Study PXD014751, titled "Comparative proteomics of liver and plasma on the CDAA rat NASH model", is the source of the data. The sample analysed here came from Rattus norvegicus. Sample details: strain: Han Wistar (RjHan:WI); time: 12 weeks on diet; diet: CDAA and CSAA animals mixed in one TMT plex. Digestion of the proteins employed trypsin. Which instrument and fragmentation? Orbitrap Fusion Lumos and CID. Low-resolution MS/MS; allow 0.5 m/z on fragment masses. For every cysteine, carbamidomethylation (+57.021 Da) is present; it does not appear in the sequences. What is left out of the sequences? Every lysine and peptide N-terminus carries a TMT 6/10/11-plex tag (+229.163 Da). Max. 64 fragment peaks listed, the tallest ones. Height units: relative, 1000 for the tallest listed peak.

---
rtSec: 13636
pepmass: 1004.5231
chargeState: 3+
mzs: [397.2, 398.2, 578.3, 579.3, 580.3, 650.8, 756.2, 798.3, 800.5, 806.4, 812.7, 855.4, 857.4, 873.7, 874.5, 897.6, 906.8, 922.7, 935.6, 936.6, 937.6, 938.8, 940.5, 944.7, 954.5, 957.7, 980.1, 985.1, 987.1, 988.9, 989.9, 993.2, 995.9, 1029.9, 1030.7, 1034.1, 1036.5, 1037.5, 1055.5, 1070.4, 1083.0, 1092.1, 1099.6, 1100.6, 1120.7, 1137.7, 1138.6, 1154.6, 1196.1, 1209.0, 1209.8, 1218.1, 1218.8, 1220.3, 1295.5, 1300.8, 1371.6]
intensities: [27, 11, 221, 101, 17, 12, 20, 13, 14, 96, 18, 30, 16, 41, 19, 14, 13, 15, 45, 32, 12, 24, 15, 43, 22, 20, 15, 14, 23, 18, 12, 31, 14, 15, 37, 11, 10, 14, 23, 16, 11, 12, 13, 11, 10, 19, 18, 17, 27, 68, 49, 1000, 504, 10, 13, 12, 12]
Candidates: {"EGSVVVDLAAEAGGNFETTKPGELY": 0.90}
Mods: only the fixed ones
Theoretical neutral mass: 3010.5541 Da
Source protein: proton-translocating NAD(P)(+) transhydrogenase (Nnt, A0A8I6A0P0)
Position in protein: 394-418
Precursor neutral mass: 3010.547 Da
Peptide ends: one end was not made by the enzyme
Peak labels:
578.3 → y5
579.3 → y5 M+1
873.7 → b16²⁺
935.6 → y6
936.6 → y6 M+1
1218.1 → b20²⁺